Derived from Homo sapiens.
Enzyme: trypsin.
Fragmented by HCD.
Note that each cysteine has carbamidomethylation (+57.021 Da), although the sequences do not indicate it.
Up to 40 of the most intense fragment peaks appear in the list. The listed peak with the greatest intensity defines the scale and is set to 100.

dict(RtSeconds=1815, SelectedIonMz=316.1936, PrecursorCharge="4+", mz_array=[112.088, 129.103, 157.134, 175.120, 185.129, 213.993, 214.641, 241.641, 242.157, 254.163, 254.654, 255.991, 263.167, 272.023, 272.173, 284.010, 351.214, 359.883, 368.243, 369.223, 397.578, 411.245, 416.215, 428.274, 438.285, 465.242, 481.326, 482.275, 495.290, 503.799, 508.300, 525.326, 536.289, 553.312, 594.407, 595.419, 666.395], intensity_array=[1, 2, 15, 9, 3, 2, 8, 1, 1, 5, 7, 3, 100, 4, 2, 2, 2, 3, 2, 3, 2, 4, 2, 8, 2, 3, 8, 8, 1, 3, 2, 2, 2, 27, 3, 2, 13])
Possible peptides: {"ALAPLRDPPRR": "very high, 99%"}
Mods: none | Formula: C55H96N20O14 | Intensity explained: 71% | Cleavages seen: 6 of 10 | Observed mass: 1260.745 Da | Residues the ladder does not order: P4-D7, P9-R10
Annotated peaks:
immonium R-NH3 112.09
a2 157.13
y1 175.12
b2 185.13
y3 2+ 214.64
internal-PR 254.16
y4-NH3 2+ 254.65
y4 2+ 263.17
internal-PPR 351.21
y9 3+ 359.88
b7 2+ 369.22
y10 3+ 397.58
y3-NH3 411.25
y3 428.27
internal-APLR 438.29
internal-PLRD 482.28
y8-NH3 2+ 495.29
y8 2+ 503.80
y4-NH3 508.30
y4 525.33